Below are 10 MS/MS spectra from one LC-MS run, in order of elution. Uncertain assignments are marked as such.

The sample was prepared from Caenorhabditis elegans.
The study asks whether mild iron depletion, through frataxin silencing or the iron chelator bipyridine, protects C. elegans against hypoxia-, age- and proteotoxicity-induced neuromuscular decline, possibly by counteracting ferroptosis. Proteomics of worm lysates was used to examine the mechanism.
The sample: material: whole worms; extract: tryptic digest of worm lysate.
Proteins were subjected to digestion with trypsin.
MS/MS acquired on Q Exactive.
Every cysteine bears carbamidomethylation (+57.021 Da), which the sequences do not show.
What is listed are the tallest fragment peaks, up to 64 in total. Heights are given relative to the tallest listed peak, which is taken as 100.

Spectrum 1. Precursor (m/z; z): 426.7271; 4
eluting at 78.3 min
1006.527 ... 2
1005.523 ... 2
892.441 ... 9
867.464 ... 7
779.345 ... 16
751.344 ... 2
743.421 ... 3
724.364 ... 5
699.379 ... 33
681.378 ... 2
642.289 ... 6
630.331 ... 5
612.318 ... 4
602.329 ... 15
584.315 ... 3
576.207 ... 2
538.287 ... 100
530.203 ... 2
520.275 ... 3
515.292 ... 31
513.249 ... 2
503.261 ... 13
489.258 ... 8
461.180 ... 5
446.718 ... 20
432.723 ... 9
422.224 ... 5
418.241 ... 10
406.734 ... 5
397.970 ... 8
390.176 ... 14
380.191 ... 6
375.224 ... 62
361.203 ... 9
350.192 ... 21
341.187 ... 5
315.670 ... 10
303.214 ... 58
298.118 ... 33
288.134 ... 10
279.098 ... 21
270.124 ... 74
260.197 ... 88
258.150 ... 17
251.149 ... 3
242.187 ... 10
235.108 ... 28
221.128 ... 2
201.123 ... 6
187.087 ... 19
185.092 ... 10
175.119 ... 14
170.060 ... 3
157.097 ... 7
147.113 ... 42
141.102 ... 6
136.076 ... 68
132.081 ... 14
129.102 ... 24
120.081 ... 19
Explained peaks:
| m/z | ion |
|---|---|
| 303.214 | y2 |
| 699.379 | y6 |
| 515.292 | y4 |
| 235.108 | a2 |
| 350.192 | y6++ |
| 446.718 | b7++ |
| 120.081 | F immonium |
| 258.150 | y4++ |
| 779.345 | b6 |
| 602.329 | y5 |
| 175.119 | y1 |
| 390.176 | b6++ |
| 503.261 | b8++ |
| 418.241 | y3 |
| 892.441 | b7 |
| 361.203 | y12++++ |
| 397.970 | y13++++ |
| 642.289 | b5 |
| 380.191 | int. HIE |
| 341.187 | y6-H2O++ |
| 406.734 | y7++ |
| 422.224 | precursor-H2O++++ |
| 584.315 | y5-H2O |
| 513.249 | b4 |
| 681.378 | y6-H2O |
| 1006.527 | b8 13C |
| 1005.523 | b8 |
Peptide call: DFHIEHLLPSPDKR
Est. probability: 99%
Could also be: none found
Calculated monoisotopic mass: 1702.8791 Da

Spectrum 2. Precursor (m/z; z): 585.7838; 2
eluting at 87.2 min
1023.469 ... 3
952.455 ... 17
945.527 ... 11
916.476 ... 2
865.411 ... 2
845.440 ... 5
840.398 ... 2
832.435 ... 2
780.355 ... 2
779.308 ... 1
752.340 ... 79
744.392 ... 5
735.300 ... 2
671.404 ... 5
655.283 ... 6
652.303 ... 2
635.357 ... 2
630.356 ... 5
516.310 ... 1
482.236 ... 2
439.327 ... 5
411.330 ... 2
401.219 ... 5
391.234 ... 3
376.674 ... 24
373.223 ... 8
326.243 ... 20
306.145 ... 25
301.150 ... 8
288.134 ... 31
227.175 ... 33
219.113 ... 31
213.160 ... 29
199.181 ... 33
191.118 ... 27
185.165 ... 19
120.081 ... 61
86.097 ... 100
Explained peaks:
| m/z | ion |
|---|---|
| 86.097 | L/I immonium |
| 752.340 | y6 |
| 120.081 | F immonium |
| 288.134 | b3-H2O |
| 219.113 | b2 |
| 191.118 | a2 |
| 306.145 | b3 |
| 376.674 | y6++ |
| 952.455 | y8 |
| 655.283 | y5 |
| 401.219 | b4-H2O |
Peptide call: FASLPGMYER
Est. probability: 90%
Could also be: none found
Calculated monoisotopic mass: 1169.5539 Da

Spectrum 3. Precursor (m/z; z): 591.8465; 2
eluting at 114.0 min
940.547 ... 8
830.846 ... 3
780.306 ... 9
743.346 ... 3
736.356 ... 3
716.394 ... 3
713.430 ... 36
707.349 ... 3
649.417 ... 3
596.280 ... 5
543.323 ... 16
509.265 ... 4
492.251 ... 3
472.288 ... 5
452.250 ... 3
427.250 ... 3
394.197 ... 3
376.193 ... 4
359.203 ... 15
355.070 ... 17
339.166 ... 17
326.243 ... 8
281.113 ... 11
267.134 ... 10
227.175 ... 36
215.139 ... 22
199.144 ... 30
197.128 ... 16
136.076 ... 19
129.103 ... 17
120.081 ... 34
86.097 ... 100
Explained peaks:
| m/z | ion |
|---|---|
| 86.097 | L/I immonium |
| 713.430 | y7 |
| 215.139 | a2 |
| 339.166 | b3-H2O |
| 543.323 | y5 |
| 359.203 | y3 |
| 940.547 | y9 |
| 472.288 | y4 |
| 509.265 | b5-H2O |
| 452.250 | b4-H2O |
Peptide call: EINLGLALPSR
Est. probability: 99%
Could also be: none found
Calculated monoisotopic mass: 1181.6768 Da

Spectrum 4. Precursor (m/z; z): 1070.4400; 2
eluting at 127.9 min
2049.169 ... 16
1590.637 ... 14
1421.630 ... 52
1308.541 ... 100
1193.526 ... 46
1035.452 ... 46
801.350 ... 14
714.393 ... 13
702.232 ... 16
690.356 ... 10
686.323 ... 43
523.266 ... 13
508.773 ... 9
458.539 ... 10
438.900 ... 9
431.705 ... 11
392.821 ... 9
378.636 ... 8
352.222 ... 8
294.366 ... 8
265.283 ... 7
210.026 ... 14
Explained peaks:
| m/z | ion |
|---|---|
| 1308.541 | y11 |
| 1421.630 | y12 |
| 1035.452 | y8 |
| 1193.526 | y10 |
| 686.323 | y5 |
| 702.232 | b6-NH3 |
| 801.350 | y6 |
| 523.266 | y4 |
Peptide call: GSNCNWIDGTSFDYSNFR
Est. probability: 90%
Could also be: none found
Calculated monoisotopic mass: 2138.8752 Da

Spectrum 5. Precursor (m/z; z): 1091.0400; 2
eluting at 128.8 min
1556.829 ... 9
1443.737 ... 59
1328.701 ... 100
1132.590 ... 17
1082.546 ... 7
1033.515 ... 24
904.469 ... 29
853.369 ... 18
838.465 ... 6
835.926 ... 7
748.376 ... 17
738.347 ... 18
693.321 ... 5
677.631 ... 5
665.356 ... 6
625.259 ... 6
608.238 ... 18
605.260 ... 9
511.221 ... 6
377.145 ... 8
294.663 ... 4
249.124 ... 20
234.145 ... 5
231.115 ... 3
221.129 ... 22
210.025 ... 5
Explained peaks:
| m/z | ion |
|---|---|
| 1328.701 | y12 |
| 1443.737 | y13 |
| 904.469 | y8 |
| 1033.515 | y9 |
| 221.129 | a2 |
| 249.124 | b2 |
| 738.347 | b6 |
| 608.238 | b5-NH3 |
| 853.369 | b7 |
| 1132.590 | y10 |
| 748.376 | y6 |
| 1556.829 | y14 |
| 377.145 | int. FDN |
| 835.926 | y15++ |
| 1082.546 | precursor-NH3++ |
| 625.259 | b5 |
| 511.221 | b4 |
| 234.145 | y2 |
| 231.115 | b2-H2O |
Peptide call: TFFDNIDPVVEGVEKQESK
Est. probability: 99%
Could also be: none found
Calculated monoisotopic mass: 2180.0637 Da

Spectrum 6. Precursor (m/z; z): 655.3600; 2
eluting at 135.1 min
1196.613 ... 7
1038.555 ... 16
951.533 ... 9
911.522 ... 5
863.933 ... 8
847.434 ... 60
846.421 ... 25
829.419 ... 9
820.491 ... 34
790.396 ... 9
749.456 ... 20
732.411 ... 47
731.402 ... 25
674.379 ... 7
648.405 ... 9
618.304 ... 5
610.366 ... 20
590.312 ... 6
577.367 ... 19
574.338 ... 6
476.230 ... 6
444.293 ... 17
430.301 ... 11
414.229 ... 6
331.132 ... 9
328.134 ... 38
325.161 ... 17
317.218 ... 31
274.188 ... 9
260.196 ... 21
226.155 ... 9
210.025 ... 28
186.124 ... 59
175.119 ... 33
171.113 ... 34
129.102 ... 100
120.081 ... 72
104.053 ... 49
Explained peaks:
| m/z | ion |
|---|---|
| 120.081 | F immonium |
| 104.053 | M immonium |
| 171.113 | b2 |
| 820.491 | y8 |
| 317.218 | y3 |
| 260.196 | y2 |
| 749.456 | y7 |
| 577.367 | y5 |
| 1038.555 | y10 |
| 430.301 | y4 |
| 648.405 | y6 |
| 951.533 | y9 |
| 590.312 | y12-NH3++ |
Peptide call: LGTSMATAFLGKI
Est. probability: 99%
Could also be: none found
Calculated monoisotopic mass: 1308.7112 Da

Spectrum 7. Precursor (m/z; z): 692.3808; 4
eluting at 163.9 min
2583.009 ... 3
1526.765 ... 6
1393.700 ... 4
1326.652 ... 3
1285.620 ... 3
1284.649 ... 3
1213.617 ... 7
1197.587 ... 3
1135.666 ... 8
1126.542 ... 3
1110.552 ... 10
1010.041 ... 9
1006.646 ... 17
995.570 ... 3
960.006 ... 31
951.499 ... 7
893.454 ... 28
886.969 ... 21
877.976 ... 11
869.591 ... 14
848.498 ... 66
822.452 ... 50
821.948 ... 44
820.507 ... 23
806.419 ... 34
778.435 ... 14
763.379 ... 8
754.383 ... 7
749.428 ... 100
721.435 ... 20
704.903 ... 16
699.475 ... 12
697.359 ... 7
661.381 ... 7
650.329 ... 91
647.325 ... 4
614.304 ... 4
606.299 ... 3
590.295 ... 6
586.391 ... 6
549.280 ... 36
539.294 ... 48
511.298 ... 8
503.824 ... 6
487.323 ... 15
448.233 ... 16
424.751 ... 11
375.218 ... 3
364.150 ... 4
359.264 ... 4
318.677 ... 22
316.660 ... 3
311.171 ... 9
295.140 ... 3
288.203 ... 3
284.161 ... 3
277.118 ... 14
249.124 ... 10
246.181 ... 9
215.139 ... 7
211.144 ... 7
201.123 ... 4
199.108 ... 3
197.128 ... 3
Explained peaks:
| m/z | ion |
|---|---|
| 749.428 | b7 |
| 848.498 | b8 |
| 822.452 | y15++ 13C |
| 539.294 | b5 |
| 821.948 | y15++ |
| 960.006 | y17++ |
| 820.507 | a8 |
| 318.677 | b6++ |
| 721.435 | a7 |
| 1006.646 | y10 |
| 704.903 | y13++ |
| 487.323 | y5 |
| 277.118 | int. FE |
| 778.435 | y14++ |
| 699.475 | y7 |
| 424.751 | b8++ |
| 249.124 | int. FE-CO |
| 246.181 | y2 |
| 511.298 | a5 |
| 211.144 | int. PL |
| 951.499 | y17-NH3++ |
| 661.381 | y12++ |
| 586.391 | y6 |
| 503.824 | y10++ |
| 359.264 | y3 |
| 364.150 | int. FES |
| 995.570 | b9 |
| 375.218 | b7++ |
| 197.128 | int. VP |
Peptide call: RPEGVPLVFESFSWEHGILVGALVK
Est. probability: 99%
Could also be: none found
Calculated monoisotopic mass: 2765.4905 Da

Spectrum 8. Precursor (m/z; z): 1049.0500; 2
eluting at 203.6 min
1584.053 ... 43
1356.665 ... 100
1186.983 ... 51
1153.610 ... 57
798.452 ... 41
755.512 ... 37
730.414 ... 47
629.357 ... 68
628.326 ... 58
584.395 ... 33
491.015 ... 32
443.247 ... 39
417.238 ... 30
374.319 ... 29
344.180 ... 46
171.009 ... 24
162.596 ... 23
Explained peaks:
| m/z | ion |
|---|---|
| 1356.665 | y14 |
| 629.357 | y7 |
| 628.326 | b6 |
| 344.180 | b3 |
| 443.247 | b4 |
Peptide call: [Acetyl]-STLVNALGFFTSSTPAAAATK
Est. probability: 90%
Could also be: none found
Calculated monoisotopic mass: 2096.0790 Da

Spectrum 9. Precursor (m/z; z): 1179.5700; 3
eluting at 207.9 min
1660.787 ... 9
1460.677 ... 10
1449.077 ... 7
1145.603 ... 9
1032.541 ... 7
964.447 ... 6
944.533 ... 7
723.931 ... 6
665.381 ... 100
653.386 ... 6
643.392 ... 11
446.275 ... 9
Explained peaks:
| m/z | ion |
|---|---|
| 1660.787 | y15 |
| 446.275 | y4 |
| 1145.603 | y10 |
| 964.447 | b8 |
Peptide call: CSPYLTEILVGCEQLIAEGEEDSPTWISAIR
Est. probability: 60%
Could also be: none found

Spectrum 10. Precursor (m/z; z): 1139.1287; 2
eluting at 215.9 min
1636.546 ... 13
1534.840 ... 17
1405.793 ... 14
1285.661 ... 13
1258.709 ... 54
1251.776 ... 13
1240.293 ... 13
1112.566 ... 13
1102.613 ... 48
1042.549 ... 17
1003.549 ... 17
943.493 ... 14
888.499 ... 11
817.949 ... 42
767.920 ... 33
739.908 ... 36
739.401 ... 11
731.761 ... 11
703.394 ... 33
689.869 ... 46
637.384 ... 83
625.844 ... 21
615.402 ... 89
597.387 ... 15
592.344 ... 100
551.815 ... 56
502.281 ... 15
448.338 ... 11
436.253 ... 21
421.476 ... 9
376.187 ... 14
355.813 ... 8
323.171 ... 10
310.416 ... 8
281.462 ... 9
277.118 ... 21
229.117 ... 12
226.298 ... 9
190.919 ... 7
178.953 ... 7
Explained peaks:
| m/z | ion |
|---|---|
| 592.344 | b6 |
| 1258.709 | b13 |
| 1534.840 | b15 |
| 1405.793 | b14 |
Peptide call: GVPPQIPANATLVFEVELLGVN
Est. probability: 60%
Could also be: none found